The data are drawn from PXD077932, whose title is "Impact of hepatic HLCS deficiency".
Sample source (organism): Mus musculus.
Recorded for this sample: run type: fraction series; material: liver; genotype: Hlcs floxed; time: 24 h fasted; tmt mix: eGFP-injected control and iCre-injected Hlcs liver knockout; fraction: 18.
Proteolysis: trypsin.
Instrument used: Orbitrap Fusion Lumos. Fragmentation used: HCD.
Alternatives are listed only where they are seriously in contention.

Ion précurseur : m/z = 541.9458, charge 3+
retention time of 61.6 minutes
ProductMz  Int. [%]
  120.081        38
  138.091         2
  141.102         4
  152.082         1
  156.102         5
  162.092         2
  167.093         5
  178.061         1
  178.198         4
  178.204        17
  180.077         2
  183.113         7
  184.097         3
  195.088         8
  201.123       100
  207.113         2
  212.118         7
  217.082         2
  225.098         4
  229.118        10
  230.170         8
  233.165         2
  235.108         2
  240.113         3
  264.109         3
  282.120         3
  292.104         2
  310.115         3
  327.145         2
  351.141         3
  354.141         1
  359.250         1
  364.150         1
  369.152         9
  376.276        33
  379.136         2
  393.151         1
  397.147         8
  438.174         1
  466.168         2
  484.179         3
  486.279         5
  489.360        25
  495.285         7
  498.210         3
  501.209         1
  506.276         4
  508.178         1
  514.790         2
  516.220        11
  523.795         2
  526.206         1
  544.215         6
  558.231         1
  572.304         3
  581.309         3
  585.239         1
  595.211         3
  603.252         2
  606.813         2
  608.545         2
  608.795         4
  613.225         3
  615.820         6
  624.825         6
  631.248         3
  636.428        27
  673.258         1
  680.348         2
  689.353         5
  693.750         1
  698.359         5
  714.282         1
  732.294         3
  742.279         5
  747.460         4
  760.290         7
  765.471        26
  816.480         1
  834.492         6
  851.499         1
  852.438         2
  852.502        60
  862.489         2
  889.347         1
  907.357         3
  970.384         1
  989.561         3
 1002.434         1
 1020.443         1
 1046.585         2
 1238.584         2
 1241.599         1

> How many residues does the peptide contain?
The peptide has 12 residues.

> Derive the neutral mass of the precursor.
1622.816 Da, found by subtracting 1.00728 from the m/z and multiplying the difference by 3.

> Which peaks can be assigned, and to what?
y1 = 376.276, y2 = 489.360, y3 = 636.428, y4 = 765.471, y5 = 852.502, y6 = 989.561, y6^2 = 495.285, y7 = 1046.585, y7^2 = 523.795, y8^2 = 581.309, y9^2 = 624.825, y10^2 = 698.359, b2 = 229.118, y1-17 = 359.250, y4-18 = 747.460, y5-18 = 834.492, y6-18^2 = 486.279, y7-18^2 = 514.790, y8-18^2 = 572.304, y9-18^2 = 615.820, y10-18^2 = 689.353, b9-18 = 970.384, a2 = 201.123, GH-28 internal = 167.093, GH internal = 195.088, FS-28 internal = 207.113, SE internal = 217.082, HS internal = 225.098, FS internal = 235.108, GHS-18 internal = 264.109, GHS internal = 282.120, DGH internal = 310.115, HSE internal = 354.141, SEF internal = 364.150, SDGH internal = 397.147, HSEF internal = 501.209, F immonium = 120.081, whole tag = 230.170

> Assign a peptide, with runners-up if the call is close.
DLFSDGHSEFLK[TMT6plex] 0.99

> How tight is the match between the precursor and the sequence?
The theoretical value, m/z 541.9454, yields a relative error of +0.8 ppm.

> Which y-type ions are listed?
y1, y2, y3, y4, y5, y6, y7, y8, y9 and y10.

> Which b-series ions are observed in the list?
b2.